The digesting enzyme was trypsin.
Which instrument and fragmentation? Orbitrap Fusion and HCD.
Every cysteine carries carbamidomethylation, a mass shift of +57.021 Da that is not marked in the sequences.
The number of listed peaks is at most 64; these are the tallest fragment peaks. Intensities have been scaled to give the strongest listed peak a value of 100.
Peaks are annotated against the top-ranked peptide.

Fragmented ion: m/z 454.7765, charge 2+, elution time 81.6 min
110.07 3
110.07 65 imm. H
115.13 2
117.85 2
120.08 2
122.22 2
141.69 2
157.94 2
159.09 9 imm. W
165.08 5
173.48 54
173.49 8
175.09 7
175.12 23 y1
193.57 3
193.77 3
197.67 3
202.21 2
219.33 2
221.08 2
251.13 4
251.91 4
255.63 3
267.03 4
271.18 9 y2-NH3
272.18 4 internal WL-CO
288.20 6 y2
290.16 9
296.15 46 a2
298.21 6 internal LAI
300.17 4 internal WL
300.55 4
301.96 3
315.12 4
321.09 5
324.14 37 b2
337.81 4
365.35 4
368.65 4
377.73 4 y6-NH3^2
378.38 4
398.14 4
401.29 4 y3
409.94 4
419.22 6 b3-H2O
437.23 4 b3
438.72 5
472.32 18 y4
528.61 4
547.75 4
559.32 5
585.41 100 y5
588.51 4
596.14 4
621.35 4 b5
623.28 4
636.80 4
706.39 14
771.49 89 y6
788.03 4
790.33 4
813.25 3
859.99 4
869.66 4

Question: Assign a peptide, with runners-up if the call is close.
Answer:
#1 HWLAILR, very strong, 99%